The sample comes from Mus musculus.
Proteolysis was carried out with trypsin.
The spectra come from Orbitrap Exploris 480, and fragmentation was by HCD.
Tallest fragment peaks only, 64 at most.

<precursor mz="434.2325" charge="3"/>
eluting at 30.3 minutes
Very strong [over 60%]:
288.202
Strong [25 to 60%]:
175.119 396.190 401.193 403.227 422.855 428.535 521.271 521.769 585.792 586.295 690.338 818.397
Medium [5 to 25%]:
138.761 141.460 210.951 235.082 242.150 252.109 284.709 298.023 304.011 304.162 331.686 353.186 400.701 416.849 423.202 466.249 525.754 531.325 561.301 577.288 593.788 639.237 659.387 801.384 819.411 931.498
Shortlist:
- LQQLQEEKER: 0.99
Calculated mass: 1299.6783 Da
Error: -2.0 ppm
Share of listed intensity explained: 45%
Backbone bonds with an ion: 7 of 9
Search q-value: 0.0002
Protein: Differentially expressed in FDCP 6 (Def6, Q8C2K1)
Location: 350-359
Organism: Mus musculus
Observed mass: 1299.676 Da
Stretches of unproven order: L1-Q2, E7-K8
Ions assigned:
175.119 y1+
242.150 b2+
304.162 y2+
353.186 b3-NH3+
400.701 y6-H2O++
401.193 y6-NH3++
466.249 y7++
521.271 y8-H2O++
521.769 y8-NH3++
561.301 y4+
585.792 y9-NH3++
586.295 y9-NH3++ isotope
690.338 y5+
801.384 y6-NH3+
818.397 y6+
931.498 y7+